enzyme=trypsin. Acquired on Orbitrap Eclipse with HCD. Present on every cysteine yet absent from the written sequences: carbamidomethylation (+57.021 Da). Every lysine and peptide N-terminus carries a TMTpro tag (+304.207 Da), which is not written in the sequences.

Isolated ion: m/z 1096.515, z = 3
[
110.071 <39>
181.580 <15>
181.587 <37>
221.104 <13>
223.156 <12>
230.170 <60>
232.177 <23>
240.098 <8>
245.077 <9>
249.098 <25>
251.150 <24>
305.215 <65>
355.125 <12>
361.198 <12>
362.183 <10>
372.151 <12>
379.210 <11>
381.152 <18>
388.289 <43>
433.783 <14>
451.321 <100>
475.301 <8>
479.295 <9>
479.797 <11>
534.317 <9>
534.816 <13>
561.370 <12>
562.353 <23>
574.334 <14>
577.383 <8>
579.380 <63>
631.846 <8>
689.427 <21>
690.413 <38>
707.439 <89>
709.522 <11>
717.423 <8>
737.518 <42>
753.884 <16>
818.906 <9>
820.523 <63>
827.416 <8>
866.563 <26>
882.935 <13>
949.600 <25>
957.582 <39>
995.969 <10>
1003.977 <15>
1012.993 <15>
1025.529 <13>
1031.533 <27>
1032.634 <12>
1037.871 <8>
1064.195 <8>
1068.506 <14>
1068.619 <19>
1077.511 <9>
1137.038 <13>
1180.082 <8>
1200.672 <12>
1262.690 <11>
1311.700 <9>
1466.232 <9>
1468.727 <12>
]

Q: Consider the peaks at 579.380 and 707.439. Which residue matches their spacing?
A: Measured gap 128.059 versus residue mass 128.059: a match to glutamine (Q).

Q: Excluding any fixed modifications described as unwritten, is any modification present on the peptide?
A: Yes, this peptide has phosphorylation on T3 and phosphorylation on T4.

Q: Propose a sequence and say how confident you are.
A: KET[Phospho]T[Phospho]DDEDEQQDQHLQQK
Conf.: high

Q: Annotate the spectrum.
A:
* 451.321 = y1
* 579.380 = y2
* 707.439 = y3
* 820.523 = y4
* 957.582 = y5
* 479.295 = y5^2+
* 1200.672 = y7
* 737.518 = b1
* 866.563 = b2
* 433.783 = b2^2+
* 561.370 = y2-18
* 562.353 = y2-17
* 689.427 = y3-18
* 690.413 = y3-17
* 1068.619 = y6-17
* 534.816 = y6-17^2+
* 1311.700 = y8-17
* 949.600 = b3-98
* 475.301 = b3-98^2+
* 709.522 = a1
* 223.156 = internal HL-28
* 245.077 = internal DE
* 251.150 = internal HL
* 372.151 = internal QQD
* 379.210 = internal QHL
* 381.152 = internal DQH
* 110.071 = immonium H
* 305.215 = intact tag
* 479.797 = y5^2+ 13C